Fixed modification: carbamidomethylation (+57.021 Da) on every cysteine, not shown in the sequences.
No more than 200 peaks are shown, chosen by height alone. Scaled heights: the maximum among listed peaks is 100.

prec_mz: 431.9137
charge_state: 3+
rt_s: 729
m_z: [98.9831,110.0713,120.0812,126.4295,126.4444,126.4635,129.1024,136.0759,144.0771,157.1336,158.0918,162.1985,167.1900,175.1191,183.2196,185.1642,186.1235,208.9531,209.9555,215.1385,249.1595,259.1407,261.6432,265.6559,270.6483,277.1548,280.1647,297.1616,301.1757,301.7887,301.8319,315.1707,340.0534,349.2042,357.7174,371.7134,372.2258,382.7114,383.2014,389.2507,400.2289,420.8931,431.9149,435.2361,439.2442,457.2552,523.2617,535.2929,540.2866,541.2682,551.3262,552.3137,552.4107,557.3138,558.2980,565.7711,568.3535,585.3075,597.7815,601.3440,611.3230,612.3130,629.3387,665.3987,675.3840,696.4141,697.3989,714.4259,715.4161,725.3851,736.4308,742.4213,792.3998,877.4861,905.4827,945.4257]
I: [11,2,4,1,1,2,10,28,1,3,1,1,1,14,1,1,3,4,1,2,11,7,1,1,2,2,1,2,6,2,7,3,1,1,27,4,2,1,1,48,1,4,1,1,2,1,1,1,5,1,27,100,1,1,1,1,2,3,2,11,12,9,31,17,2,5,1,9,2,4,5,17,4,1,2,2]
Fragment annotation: 175.1191: y(1); 389.2507: y(3); 552.3137: y(4); 665.3987: y(5); 736.4308: y(6); 400.2289: b(3); 457.2552: b(4); 558.2980: b(5); 629.3387: b(6); 315.1707: b(6)^2+; 742.4213: b(7); 371.7134: b(7)^2+; 905.4827: b(8); 158.0918: y(1)-NH3; 259.1407: y(2)-NH3; 372.2258: y(3)-NH3; 186.1235: y(3)-H2O^2+; 535.2929: y(4)-NH3; 877.4861: y(8)-NH3; 383.2014: b(3)-NH3; 439.2442: b(4)-H2O; 540.2866: b(5)-H2O; 541.2682: b(5)-NH3; 270.6483: b(5)-H2O^2+; 611.3230: b(6)-H2O; 612.3130: b(6)-NH3; 601.3440: a(6); 714.4259: a(7); 431.9149: p^3+; 215.1385: internal-LT; 249.1595: internal-LY-CO; 277.1548: internal-LY; 136.0759: immonium Y
First choice: KRDGTALYLTR
Confidence in the match: 0.99
Lower-ranked matches: none
Formula: C56H96N18O17
Precursor error: -0.6 ppm
Bond coverage: 7 of 10
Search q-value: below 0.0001
Source protein: arginine--tRNA ligase (SMACR_08028, A0A8S8ZRE2)
Location: 460-470
Neutral mass: 1292.719 Da

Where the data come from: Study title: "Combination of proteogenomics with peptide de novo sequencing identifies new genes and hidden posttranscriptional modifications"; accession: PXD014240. The sample was sourced from Sordaria macrospora. Conditions of this sample: strain: R19027 (wild type); genotype: wild type; genome: PRJNA391581; material: mycelium; time: 7 days; medium: BMM liquid medium; method: trypsin digestion, pH 8. Digestion protease: trypsin.